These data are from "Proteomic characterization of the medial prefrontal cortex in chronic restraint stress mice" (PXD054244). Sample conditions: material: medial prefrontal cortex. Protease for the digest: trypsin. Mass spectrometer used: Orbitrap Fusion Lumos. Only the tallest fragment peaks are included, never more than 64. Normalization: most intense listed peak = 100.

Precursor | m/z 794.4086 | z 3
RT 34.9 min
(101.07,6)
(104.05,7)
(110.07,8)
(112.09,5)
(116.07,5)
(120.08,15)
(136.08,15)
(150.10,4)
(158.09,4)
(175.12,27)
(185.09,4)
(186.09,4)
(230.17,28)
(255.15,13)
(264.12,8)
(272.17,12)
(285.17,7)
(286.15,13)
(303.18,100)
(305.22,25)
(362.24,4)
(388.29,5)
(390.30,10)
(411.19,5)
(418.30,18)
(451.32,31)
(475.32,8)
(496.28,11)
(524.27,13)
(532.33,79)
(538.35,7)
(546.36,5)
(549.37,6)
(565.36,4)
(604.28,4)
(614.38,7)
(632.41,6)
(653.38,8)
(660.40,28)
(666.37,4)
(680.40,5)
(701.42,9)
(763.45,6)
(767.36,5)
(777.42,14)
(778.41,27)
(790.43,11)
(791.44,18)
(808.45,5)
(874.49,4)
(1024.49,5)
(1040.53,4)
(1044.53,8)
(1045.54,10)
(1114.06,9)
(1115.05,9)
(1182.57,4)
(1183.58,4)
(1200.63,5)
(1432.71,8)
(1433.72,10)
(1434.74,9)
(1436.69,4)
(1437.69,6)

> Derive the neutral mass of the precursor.
2380.204 Da, calculated as (m/z − 1.00728) × 3.

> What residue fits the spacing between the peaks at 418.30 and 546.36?
The difference is 128.06, which corresponds to glutamine (Q), residue mass 128.06.

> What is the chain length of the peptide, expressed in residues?
Its length is 13 residues.

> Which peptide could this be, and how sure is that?
#1 (tmtpro)-IQEDYNDK(tmtpro)YWDQR [0.99]

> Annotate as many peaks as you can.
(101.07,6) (imm. Q)
(104.05,7) (none)
(110.07,8) (none)
(112.09,5) (imm. R-NH3)
(116.07,5) (none)
(120.08,15) (none)
(136.08,15) (imm. Y)
(150.10,4) (none)
(158.09,4) (y1-NH3)
(175.12,27) (y1)
(185.09,4) (none)
(186.09,4) (none)
(230.17,28) (none)
(255.15,13) (none)
(264.12,8) (none)
(272.17,12) (none)
(285.17,7) (y2-H2O)
(286.15,13) (y2-NH3)
(303.18,100) (y2)
(305.22,25) (intact tag)
(362.24,4) (none)
(388.29,5) (none)
(390.30,10) (a1)
(411.19,5) (none)
(418.30,18) (b1)
(451.32,31) (none)
(475.32,8) (none)
(496.28,11) (none)
(524.27,13) (none)
(532.33,79) (none)
(538.35,7) (none)
(546.36,5) (b2)
(549.37,6) (none)
(565.36,4) (none)
(604.28,4) (y4)
(614.38,7) (none)
(632.41,6) (none)
(653.38,8) (none)
(660.40,28) (none)
(666.37,4) (none)
(680.40,5) (none)
(701.42,9) (none)
(763.45,6) (none)
(767.36,5) (y5)
(777.42,14) (none)
(778.41,27) (none)
(790.43,11) (b4)
(791.44,18) (none)
(808.45,5) (none)
(874.49,4) (none)
(1024.49,5) (none)
(1040.53,4) (none)
(1044.53,8) (none)
(1045.54,10) (none)
(1114.06,9) (none)
(1115.05,9) (none)
(1182.57,4) (b7)
(1183.58,4) (b7 13C)
(1200.63,5) (none)
(1432.71,8) (none)
(1433.72,10) (none)
(1434.74,9) (none)
(1436.69,4) (none)
(1437.69,6) (none)

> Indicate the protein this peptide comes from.
Gamma-tubulin complex component 2 (Tubgcp2, Q921G8), residues 419 to 431.